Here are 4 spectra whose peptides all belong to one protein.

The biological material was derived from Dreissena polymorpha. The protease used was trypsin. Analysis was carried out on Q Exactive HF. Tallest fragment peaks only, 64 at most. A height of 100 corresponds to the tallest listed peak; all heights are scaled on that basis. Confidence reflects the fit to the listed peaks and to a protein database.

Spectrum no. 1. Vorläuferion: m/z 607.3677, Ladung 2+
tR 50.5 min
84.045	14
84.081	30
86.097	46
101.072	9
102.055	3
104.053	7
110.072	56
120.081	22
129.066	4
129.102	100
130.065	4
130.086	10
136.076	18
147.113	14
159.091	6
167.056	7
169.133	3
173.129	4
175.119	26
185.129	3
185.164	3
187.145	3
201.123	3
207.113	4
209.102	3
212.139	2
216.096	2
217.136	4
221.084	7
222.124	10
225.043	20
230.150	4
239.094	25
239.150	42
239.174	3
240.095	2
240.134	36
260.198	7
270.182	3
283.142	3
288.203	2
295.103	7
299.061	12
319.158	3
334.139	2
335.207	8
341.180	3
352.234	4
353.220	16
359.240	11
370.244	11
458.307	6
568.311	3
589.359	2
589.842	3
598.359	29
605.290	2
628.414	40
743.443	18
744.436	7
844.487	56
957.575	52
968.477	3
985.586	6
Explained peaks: y1 +R (175.119), y2 +L (288.203), y3 +A (359.240), y4 +V (458.307), y6 +GL (628.414), y7 +D (743.443), y8 +T (844.487), y9 +I (957.575), b3 +QKI (370.244), b2-H2O (239.150), b2-NH3 (240.134), b3-H2O (352.234), b3-NH3 (353.220), b5-H2O (568.311), a1 (101.072), precursor-H2O++ (598.359), AL internal (185.129), GLV internal (270.182), Imm-Q-NH3 (84.045), Imm-K-NH3 (84.081), Imm-L/I (86.097)
Assignment: QKITDGLVALR, 99%

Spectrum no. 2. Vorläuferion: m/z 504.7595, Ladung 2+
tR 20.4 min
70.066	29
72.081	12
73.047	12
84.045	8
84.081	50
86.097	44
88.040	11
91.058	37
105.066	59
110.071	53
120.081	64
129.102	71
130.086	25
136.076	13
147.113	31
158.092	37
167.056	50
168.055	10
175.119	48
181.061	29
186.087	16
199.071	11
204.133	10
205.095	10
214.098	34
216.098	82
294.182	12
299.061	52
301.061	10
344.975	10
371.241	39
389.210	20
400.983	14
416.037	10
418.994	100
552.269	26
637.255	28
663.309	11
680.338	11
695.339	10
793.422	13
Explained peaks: y1 +K (147.113), y2 +G (204.133), y4 +GQ (389.210), y5 +Y (552.269), y6 +Q (680.338), y7 +I (793.422), b2 +SQ (216.098), y1-H2O (129.102), y1-NH3 (130.086), y6-NH3 (663.309), b2-NH3 (199.071), Imm-Q-NH3 (84.045), Imm-K-NH3 (84.081), Imm-L/I (86.097), Imm-Y (136.076)
Assignment: SQIQYGQGK, 99%

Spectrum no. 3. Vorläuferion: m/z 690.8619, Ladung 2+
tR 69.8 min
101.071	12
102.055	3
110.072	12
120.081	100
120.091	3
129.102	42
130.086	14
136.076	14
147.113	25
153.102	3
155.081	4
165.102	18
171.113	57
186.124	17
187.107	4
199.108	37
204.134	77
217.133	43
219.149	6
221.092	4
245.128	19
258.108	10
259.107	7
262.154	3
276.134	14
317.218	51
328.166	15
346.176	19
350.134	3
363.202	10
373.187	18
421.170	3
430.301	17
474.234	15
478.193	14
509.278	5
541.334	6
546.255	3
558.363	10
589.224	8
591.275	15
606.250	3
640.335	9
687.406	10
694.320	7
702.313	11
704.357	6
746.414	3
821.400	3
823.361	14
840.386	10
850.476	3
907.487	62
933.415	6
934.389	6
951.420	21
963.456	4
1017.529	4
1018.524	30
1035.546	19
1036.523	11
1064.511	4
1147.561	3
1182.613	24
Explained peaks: y1 +K (147.113), y2 +G (204.134), y3 +L (317.218), y4 +I (430.301), y5 +Q (558.363), y6 +E (687.406), y8 +GY (907.487), y9 +Q (1035.546), y10 +F (1182.613), y11++ +P (640.335), b2 +TP (199.108), b3 +F (346.176), b4 +Q (474.234), b6 +GY (694.320), b7 +E (823.361), b8 +Q (951.420), b9 +I (1064.511), y1-H2O (129.102), y1-NH3 (130.086), y2-H2O (186.124), y2-NH3 (187.107), y5-NH3 (541.334), y9-H2O (1017.529), y9-NH3 (1018.524), b3-H2O (328.166), b8-H2O (933.415), b8-NH3 (934.389), a2 (171.113), PF-CO internal (217.133), GY internal (221.092), PF internal (245.128), EQ internal (258.108), FQ internal (276.134), GYE internal (350.134), PFQ internal (373.187), YEQ internal (421.170), QGYE internal (478.193), Imm-Q (101.071), Imm-E (102.055), Imm-F (120.081), Imm-Y (136.076)
Assignment: TPFQGYEQILGK, 99%

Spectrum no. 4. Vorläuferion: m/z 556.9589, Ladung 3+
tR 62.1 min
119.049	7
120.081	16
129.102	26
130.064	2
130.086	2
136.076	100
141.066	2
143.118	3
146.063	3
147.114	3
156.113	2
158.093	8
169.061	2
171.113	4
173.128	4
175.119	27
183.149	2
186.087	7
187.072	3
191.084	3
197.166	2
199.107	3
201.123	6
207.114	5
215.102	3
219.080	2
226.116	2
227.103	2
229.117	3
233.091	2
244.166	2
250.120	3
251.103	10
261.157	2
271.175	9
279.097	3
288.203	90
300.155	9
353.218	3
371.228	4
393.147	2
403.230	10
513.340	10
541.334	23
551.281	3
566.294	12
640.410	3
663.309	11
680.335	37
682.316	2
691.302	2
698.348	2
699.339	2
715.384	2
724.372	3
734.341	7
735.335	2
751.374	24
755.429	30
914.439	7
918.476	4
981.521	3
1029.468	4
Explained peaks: y1 +R (175.119), y2 +L (288.203), y3 +D (403.230), y4 +Y (566.294), y5 +N (680.335), y6 +A (751.374), y7 +Y (914.439), y8 +D (1029.468), b3 +KIE (371.228), b5 +GI (541.334), b5++ (271.175), b6 +V (640.410), b7 +D (755.429), y1-NH3 (158.093), y5-NH3 (663.309), y6-NH3 (734.341), b3-H2O (353.218), a5 (513.340), precursor-NH3+++ (551.281), GI-CO internal (143.118), EG-H2O internal (169.061), GI internal (171.113), AN internal (186.087), EG internal (187.072), DL-CO internal (201.123), VD internal (215.102), DL internal (229.117), DY-CO internal (251.103), DY internal (279.097), IEG internal (300.155), Imm-Y (136.076)
Assignment: KIEGIVDYANYDLR, 99%

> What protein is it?
VWFD domain-containing protein (DPMN_085264, A0A9D3YFR2).